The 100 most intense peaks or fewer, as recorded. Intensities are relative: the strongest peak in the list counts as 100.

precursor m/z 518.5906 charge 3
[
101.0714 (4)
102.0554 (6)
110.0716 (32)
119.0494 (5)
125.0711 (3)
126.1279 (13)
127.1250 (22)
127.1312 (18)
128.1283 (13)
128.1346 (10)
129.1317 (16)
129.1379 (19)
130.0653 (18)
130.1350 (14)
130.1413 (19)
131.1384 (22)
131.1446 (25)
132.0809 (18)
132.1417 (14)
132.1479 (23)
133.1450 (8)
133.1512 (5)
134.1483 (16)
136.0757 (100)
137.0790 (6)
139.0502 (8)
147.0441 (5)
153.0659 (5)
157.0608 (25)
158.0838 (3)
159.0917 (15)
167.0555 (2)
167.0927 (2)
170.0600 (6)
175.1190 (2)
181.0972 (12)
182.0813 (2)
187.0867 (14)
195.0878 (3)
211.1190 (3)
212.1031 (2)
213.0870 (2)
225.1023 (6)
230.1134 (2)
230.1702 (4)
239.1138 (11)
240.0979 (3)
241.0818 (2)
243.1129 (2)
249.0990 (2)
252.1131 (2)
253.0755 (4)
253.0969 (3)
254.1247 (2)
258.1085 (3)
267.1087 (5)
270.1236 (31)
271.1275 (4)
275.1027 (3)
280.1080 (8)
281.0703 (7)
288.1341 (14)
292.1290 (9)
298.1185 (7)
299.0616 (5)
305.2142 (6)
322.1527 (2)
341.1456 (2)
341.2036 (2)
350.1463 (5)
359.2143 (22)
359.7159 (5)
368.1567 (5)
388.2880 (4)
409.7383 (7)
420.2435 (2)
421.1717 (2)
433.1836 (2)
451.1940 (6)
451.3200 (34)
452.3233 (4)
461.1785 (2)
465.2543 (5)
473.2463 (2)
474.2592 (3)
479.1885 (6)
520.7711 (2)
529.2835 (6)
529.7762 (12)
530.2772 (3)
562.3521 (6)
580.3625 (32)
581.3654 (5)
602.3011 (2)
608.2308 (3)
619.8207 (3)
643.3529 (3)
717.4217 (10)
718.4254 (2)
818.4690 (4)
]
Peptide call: EWYQETHEK(+304.21)
Certainty: 0.99
Competing matches: -
Modified residues: a TMTpro tag on K9 | Chemical formula: C64[13C]7H101N15[15N]2O22 | Precursor mass error: +1.1 ppm | Share of listed intensity explained: 73% | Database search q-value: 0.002 | Protein's organism: Homo sapiens
Fragment matches: imm Q (101.07) | a1 (102.06) | imm H (110.07) | reporter ion (126.13) | reporter ion (127.13) | reporter ion (127.13) | reporter ion (128.13) | reporter ion (128.13) | reporter ion (129.13) | reporter ion (129.14) | reporter ion (130.14) | reporter ion (130.14) | reporter ion (131.14) | reporter ion (131.14) | reporter ion (132.14) | reporter ion (132.15) | reporter ion (133.15) | reporter ion (133.15) | reporter ion (134.15) | imm Y (136.08) | imm Y isotope (137.08) | imm W (159.09) | int. TH-CO (211.12) | int. QE-CO (230.11) | int. TH (239.11) | int. QE-H2O (240.10) | int. HE-H2O (249.10) | int. QE (258.11) | int. HE (267.11) | a2 (288.13) | int. YQ (292.13) | b2-H2O (298.12) | whole tag (305.21) | int. ETH-H2O (350.15) | y3++ (359.21) | y3++ isotope (359.72) | int. ETH (368.16) | y4++ (409.74) | int. YQE (421.17) | a3 (451.19) | y1 (451.32) | y1 isotope (452.32) | b3-H2O (461.18) | y5-H2O++ (465.25) | y5++ (474.26) | b3 (479.19) | y6-H2O++ (529.28) | y6-NH3++ (529.78) | y6-NH3++ isotope (530.28) | y2-H2O (562.35) | y2 (580.36) | y2 isotope (581.37) | y7++ (619.82) | y3 (717.42) | y3 isotope (718.43) | y4 (818.47)

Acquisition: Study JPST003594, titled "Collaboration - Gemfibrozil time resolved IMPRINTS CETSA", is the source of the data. Species sampled: Homo sapiens. Time-resolved IMPRINTS-CETSA (thermal shift proteomics) study of PC3 prostate cancer cells treated with 1 mM gemfibrozil, to find proteins whose thermal stability changes over time after treatment. DMSO control and four treatment times (30 min, 2 h, 6 h, 12 h) in three biological replicates were TMT16-multiplexed per heating temperature and fractionated before LC-MS. Sample details: strain: PC3; fraction: 18. The protein sample was treated with trypsin for digestion. Mass spectrometer Q Exactive, fragmentation HCD.